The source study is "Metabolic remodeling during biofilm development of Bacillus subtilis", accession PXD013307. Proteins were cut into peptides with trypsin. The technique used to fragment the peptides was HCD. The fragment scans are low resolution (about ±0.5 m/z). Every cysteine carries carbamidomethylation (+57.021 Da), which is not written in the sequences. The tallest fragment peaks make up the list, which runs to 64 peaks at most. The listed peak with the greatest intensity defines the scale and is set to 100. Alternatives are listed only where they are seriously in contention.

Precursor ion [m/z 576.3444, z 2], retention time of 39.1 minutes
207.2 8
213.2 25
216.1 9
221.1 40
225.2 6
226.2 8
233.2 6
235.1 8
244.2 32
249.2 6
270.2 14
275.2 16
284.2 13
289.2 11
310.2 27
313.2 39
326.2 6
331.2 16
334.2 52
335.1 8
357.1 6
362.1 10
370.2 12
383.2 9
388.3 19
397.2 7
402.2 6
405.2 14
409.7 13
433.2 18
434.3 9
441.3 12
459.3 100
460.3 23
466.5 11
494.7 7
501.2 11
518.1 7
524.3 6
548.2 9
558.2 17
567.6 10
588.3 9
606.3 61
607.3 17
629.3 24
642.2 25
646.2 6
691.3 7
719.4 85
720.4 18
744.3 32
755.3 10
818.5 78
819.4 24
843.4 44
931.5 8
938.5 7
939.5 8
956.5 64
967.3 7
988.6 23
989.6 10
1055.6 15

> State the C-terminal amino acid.
Lysine, written K.

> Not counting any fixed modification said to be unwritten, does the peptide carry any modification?
Nope.

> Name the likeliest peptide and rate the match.
YGIVLFPSKK
Confidence: 99%
Could also be: none

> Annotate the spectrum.
459.3 = y4, 719.4 = y6, 818.5 = y7, 606.3 = y5, 334.2 = b3, 221.1 = b2, 819.4 = y7 13C, 988.6 = y9, 460.3 = y4 13C, 433.2 = b4, 720.4 = y6 13C, 607.3 = y5 13C, 275.2 = y2, 405.2 = a4, 409.7 = y7^2+, 441.3 = y4-H2O, 466.5 = y8^2+, 362.1 = y3, 989.6 = y9 13C, 931.5 = y8

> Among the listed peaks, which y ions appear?
y2, y3, y4, y5, y6, y7, y8 and y9.